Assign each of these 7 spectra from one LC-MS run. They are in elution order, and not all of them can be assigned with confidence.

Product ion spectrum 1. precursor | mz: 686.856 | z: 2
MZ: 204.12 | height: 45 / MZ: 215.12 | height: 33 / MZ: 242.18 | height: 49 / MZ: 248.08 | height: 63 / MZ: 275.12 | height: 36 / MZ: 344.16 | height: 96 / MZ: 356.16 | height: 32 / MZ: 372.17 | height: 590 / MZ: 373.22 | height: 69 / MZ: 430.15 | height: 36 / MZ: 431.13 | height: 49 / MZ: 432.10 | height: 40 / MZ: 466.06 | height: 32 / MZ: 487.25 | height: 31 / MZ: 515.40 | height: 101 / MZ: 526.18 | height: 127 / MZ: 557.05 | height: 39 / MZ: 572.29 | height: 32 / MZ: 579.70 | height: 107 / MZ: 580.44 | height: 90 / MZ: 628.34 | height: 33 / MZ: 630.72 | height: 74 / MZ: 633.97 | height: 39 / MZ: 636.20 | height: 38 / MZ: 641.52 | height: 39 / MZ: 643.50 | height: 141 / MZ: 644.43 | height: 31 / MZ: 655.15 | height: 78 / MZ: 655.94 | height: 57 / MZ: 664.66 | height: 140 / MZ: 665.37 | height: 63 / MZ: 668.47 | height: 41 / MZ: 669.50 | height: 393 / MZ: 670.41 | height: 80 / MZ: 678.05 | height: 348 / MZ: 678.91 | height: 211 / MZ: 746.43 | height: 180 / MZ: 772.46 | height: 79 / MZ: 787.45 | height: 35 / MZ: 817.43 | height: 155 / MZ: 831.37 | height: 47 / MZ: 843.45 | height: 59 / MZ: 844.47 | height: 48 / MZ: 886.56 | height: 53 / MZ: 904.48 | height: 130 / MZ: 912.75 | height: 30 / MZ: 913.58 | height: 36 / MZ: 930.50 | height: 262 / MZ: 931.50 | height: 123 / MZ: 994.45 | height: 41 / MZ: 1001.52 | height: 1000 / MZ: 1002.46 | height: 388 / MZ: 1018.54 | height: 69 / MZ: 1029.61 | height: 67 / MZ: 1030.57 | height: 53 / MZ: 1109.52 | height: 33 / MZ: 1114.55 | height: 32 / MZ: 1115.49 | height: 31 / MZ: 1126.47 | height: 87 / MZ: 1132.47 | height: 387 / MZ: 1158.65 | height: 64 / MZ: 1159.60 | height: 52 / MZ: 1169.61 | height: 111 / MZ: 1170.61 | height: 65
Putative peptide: unassigned

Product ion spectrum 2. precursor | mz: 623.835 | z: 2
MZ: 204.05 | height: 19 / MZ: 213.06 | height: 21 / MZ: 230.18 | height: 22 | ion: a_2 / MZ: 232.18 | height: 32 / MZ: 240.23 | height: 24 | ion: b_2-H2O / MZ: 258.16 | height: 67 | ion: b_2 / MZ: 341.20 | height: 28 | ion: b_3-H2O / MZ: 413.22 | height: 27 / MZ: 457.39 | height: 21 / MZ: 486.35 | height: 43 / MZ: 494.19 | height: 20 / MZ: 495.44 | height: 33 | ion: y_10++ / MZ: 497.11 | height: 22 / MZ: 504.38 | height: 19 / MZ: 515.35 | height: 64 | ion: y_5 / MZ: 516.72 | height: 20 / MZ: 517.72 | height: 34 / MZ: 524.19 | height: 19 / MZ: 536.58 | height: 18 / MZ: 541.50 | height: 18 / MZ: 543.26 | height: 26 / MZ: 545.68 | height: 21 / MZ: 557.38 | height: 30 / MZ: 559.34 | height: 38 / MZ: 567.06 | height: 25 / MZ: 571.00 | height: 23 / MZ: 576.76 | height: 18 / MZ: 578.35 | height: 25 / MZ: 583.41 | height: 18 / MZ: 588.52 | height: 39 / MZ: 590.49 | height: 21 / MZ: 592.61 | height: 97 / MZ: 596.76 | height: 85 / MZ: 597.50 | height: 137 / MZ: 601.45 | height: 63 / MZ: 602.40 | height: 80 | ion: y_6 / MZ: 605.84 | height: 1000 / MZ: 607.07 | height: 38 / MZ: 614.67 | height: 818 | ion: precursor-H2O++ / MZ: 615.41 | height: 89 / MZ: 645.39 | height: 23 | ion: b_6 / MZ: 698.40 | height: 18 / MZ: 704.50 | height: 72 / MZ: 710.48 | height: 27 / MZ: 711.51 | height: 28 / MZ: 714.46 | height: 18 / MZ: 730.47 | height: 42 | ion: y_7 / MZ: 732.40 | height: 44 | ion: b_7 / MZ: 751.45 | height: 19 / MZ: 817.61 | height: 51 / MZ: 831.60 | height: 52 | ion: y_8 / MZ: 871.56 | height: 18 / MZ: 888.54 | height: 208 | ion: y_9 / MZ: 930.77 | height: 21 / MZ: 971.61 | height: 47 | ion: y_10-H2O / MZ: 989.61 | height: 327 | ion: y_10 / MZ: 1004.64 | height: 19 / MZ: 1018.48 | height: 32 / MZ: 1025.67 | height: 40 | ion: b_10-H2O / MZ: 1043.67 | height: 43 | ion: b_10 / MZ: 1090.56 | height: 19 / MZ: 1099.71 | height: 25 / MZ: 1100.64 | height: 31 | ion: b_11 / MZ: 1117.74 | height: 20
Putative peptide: (cam)-VTTGTQSPTLGK - strong, 85%; something else - very weak, 15%
Formula: C52H91N15O20; Matched intensity: 44%; Order taken from the database: V1-T2, P8-L10

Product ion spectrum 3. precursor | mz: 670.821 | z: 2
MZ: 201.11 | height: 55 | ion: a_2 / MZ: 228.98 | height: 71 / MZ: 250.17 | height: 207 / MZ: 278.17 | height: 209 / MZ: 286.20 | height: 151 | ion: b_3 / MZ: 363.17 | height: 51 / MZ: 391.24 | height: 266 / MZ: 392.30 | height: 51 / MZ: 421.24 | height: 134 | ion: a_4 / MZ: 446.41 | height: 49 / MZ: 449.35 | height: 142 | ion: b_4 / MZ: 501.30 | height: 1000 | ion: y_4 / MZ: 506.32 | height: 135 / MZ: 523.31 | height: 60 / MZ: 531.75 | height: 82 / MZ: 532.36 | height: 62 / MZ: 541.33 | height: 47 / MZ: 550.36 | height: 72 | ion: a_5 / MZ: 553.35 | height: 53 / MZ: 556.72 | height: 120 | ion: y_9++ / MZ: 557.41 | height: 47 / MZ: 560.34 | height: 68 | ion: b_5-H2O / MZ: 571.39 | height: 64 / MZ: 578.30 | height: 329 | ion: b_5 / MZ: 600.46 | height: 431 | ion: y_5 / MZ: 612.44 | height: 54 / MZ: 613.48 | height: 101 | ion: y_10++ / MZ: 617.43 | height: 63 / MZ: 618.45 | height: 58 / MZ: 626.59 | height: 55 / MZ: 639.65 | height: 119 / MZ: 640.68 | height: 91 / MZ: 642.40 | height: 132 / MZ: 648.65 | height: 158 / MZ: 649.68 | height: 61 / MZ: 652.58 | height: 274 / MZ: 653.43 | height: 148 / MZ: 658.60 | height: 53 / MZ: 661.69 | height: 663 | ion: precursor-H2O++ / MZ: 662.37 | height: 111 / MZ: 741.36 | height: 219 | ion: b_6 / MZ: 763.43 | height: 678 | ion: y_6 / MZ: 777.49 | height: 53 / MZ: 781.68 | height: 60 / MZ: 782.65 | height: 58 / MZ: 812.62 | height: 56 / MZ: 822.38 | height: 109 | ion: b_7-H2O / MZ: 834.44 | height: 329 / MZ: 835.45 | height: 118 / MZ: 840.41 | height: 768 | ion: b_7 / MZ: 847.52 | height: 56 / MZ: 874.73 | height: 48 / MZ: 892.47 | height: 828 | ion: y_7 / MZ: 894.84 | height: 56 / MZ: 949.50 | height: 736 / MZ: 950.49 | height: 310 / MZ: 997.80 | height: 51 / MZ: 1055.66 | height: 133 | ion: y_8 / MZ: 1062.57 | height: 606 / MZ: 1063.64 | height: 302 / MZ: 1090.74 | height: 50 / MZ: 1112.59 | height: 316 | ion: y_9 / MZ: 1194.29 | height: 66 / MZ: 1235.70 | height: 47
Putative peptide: DLGYEYVPAE(cam)K - moderate, 70%; something else - very weak, 30%

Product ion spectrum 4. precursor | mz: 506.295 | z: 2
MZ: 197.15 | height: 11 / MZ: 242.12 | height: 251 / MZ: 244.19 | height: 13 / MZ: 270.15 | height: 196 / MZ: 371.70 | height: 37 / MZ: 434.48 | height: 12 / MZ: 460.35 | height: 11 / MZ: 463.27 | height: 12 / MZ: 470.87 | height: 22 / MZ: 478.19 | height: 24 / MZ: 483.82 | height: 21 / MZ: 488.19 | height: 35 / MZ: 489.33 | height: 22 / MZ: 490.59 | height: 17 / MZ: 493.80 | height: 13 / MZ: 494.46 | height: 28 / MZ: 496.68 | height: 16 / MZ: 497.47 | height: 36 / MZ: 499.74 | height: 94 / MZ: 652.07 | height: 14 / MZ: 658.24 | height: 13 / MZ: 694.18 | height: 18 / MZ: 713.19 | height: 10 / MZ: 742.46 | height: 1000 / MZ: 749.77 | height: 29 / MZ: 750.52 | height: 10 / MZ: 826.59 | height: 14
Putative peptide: unassigned

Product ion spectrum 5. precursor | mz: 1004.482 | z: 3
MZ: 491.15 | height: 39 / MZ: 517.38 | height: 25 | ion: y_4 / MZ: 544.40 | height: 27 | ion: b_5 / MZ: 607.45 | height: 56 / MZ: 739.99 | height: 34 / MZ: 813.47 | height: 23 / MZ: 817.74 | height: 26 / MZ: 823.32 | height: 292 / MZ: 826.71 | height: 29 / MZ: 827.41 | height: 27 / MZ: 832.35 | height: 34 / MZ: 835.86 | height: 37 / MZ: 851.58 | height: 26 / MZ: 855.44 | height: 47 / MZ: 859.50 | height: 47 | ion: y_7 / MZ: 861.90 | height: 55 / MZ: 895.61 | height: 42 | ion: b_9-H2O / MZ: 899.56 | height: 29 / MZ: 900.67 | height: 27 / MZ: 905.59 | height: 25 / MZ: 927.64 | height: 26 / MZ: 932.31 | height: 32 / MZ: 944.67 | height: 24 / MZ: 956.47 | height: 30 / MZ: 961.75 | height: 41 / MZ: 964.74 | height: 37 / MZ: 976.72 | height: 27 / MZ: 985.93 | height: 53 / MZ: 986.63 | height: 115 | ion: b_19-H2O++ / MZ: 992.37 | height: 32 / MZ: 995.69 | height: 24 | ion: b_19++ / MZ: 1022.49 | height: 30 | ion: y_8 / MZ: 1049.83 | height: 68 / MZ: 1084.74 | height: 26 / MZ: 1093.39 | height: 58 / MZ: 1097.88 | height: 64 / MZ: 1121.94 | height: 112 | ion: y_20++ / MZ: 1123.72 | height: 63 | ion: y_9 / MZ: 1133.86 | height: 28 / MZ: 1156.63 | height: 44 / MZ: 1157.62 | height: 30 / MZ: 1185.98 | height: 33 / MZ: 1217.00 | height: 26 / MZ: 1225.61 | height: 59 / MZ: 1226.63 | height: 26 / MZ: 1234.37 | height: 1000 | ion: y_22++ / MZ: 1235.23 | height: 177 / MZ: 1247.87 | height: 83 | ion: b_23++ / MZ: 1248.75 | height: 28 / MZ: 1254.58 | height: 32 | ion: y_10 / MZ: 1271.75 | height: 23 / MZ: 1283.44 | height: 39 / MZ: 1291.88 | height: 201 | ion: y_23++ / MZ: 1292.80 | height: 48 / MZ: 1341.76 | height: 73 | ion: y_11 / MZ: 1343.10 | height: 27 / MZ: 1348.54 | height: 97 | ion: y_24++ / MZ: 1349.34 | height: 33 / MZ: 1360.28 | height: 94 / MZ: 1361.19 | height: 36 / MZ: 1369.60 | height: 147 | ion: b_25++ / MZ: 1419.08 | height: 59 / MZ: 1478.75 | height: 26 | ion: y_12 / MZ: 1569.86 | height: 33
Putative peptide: ESVLDPQGSAVQ(deam)HALHSMTYNEVQDVR - moderate, 65%; ESVLDPQ(deam)GSAVQHALHSMTYNEVQDVR - very weak, 25%

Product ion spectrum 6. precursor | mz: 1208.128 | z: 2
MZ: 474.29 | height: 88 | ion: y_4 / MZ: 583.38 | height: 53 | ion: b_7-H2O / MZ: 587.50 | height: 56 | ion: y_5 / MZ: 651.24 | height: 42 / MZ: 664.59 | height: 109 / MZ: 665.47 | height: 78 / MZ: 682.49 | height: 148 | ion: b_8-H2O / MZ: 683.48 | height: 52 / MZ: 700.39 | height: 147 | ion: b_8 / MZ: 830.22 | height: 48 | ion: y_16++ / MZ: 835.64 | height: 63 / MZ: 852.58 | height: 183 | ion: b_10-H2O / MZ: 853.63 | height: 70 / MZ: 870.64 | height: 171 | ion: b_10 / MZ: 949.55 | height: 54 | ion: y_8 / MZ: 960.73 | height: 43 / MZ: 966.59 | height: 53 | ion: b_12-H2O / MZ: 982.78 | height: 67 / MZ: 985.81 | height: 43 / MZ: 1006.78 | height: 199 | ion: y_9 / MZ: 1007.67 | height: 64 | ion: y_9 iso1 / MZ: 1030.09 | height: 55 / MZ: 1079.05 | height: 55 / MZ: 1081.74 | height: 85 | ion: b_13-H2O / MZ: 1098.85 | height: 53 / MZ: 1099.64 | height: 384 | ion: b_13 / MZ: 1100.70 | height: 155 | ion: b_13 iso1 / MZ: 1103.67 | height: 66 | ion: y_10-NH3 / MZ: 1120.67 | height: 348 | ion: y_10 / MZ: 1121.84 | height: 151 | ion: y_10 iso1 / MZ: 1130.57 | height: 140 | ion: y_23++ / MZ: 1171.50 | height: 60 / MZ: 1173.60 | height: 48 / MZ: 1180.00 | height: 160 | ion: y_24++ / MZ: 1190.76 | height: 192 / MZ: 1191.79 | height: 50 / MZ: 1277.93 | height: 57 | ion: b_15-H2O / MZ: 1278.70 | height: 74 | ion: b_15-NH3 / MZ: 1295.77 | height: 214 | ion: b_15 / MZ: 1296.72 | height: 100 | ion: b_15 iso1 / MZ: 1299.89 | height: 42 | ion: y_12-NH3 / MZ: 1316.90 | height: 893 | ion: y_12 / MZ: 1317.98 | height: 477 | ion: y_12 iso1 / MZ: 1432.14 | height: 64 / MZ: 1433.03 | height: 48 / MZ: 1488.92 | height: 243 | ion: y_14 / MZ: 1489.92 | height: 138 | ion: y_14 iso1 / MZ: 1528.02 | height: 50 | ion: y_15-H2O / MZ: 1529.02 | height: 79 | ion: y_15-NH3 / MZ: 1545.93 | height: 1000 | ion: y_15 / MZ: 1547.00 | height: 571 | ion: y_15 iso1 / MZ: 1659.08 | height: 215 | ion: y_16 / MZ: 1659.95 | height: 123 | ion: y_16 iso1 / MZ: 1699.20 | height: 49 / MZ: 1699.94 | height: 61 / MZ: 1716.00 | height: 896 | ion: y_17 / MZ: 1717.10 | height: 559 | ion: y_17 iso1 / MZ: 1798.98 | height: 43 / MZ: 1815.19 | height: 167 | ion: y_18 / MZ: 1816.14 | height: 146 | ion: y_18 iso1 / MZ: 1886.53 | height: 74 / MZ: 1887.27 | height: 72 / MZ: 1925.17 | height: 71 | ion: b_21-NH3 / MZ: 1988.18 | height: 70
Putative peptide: GVGQSTAVGIGGDPVNGTNFIDVLK - very strong, 99%
Formula: C105H171N29O36; Matched intensity: 85%; Order taken from the database: G3-A7, G12-D13, P14-V15, T18-F20, D22-K25

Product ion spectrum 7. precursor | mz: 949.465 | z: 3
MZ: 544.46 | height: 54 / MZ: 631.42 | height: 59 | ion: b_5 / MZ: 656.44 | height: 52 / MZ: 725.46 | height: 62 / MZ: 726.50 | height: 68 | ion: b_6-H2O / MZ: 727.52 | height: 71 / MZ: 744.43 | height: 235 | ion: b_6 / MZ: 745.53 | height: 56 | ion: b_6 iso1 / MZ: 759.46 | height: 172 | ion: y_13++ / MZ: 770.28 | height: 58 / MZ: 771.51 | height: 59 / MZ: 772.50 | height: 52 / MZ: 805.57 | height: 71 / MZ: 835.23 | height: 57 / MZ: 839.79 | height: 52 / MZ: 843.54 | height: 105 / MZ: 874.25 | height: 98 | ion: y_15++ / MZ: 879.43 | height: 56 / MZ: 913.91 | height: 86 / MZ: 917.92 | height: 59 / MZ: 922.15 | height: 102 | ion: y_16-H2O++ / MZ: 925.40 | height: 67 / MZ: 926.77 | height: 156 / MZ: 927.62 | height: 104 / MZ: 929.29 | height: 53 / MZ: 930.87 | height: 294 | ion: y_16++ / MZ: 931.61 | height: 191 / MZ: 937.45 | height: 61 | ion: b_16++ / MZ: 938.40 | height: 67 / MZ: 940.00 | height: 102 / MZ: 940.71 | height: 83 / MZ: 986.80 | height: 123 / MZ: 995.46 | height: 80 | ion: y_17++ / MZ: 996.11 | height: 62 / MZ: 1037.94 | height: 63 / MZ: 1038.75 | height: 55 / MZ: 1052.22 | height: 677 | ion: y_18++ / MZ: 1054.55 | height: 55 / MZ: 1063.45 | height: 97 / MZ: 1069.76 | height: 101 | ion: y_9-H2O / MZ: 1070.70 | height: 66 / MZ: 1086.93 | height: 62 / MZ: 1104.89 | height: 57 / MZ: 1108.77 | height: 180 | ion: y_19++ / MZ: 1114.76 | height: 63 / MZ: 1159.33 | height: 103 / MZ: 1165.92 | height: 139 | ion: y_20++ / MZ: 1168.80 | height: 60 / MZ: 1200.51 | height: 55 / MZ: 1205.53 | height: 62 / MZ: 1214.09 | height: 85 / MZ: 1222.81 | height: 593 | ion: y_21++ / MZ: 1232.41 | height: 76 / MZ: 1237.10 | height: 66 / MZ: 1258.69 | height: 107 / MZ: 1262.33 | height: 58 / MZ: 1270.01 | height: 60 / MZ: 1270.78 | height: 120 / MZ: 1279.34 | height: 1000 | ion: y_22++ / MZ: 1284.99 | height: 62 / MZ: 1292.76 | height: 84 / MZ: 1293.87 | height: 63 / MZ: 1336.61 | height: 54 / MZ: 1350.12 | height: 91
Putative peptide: (cam)-TMLNNIIENNDGPFENSTIQHIFK - very weak, 30%; something else - moderate, 70%

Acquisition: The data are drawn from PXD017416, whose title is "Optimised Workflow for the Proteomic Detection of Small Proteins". Sample: Bacillus subtilis subsp. subtilis str. 168. Recorded for this sample: strain: 168 trp+; material: cells; extract: trypsin digest; method: LTQ Orbitrap Elite, CID. The enzyme used for digestion was trypsin. Fragmented using CID. Low-resolution MS/MS; allow 0.5 m/z on fragment masses.